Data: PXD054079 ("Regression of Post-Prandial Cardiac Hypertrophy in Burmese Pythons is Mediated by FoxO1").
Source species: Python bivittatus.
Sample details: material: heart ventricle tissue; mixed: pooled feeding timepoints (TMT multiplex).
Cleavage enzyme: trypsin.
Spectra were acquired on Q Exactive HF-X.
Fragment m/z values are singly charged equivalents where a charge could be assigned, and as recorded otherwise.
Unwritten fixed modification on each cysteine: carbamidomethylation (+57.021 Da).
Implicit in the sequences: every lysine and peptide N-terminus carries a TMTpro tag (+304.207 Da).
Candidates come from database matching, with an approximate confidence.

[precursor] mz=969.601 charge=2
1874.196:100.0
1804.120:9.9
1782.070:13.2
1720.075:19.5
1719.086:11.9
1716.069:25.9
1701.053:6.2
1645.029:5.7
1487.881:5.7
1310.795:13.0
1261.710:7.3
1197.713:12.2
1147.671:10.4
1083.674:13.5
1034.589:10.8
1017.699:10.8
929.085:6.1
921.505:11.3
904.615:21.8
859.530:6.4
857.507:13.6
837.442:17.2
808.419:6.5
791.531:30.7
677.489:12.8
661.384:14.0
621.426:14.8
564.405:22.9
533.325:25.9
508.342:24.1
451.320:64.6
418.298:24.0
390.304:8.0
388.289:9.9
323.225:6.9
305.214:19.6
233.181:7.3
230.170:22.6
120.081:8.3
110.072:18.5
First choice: IDQM[Oxidation]LLINLLK
Estimated probability: 0.99
PTMs: oxidation on M4 | Chemical formula: C76[13C]14H158N16[15N]4O23S | Share of listed intensity explained: 52% | Bond coverage: 10 of 10 | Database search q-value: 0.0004
Annotation: [(305.21, "whole tag"), (390.30, "a1"), (418.30, "b1"), (451.32, "y1"), (533.33, "b2"), (564.41, "y2"), (661.38, "b3"), (677.49, "y3"), (791.53, "y4"), (808.42, "b4"), (857.51, "b5-64"), (904.62, "y5"), (921.51, "b5"), (1017.70, "y6"), (1034.59, "b6"), (1083.67, "b7-64"), (1147.67, "b7"), (1197.71, "b8-64"), (1261.71, "b8"), (1310.80, "b9-64"), (1487.88, "b10")]